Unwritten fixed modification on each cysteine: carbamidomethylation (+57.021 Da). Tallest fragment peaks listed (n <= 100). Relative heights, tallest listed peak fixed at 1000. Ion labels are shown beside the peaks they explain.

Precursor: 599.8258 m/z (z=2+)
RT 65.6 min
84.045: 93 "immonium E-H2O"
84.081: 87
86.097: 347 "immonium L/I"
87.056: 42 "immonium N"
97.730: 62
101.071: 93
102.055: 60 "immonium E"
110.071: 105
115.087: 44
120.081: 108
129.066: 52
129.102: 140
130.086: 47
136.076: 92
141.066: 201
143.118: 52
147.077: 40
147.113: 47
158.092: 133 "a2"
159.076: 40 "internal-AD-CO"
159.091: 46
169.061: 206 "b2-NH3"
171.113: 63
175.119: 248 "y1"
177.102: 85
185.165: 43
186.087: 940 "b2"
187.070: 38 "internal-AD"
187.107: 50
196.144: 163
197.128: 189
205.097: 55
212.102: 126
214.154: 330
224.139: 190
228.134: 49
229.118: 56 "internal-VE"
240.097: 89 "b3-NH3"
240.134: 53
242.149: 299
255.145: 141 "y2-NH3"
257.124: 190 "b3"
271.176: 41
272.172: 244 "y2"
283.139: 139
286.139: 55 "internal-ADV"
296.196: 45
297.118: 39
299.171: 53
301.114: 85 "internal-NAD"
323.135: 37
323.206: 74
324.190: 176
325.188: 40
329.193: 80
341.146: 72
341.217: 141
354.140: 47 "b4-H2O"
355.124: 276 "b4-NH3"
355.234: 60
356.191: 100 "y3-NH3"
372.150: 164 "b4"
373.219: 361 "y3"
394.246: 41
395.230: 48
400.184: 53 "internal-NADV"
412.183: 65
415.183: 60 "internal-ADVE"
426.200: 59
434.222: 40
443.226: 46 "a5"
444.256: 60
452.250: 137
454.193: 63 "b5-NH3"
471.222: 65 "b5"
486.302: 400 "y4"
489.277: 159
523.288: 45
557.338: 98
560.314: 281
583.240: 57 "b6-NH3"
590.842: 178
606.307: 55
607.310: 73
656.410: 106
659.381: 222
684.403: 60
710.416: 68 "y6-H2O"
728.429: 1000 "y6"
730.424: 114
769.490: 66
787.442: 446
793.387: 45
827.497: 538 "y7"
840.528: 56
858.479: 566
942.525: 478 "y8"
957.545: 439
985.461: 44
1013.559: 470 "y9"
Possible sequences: {"ANADVEIITPR": 0.99}
PTMs: none | Precursor mass error: +1.4 ppm | Share of listed intensity explained: 49% | Protein: Phospholipid phosphatase-related protein type 4 (Plppr4, Q7TME0) | Position in protein: 393-403 | Species: Mus musculus | Neutral mass: 1197.637 Da | Order not fixed by the main ion series: A1-N2, E6-I7
Likely also present: ETQALVLAPTR/2 at m/z 599.84, with 444.256 is y4, 557.338 is y5, 656.410 is y6, 769.490 is y7, 840.528 is y8

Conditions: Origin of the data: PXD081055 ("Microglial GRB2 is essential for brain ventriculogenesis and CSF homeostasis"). This one is from Mus musculus. Sample conditions: material: whole brain; genotype: microglia-specific Grb2 knockout (Cx3cr1-Cre Grb2 fl/fl); health: hydrocephalus. The digestion used trypsin. Mass spectrometer: Q Exactive Plus. Fragmentation method: HCD.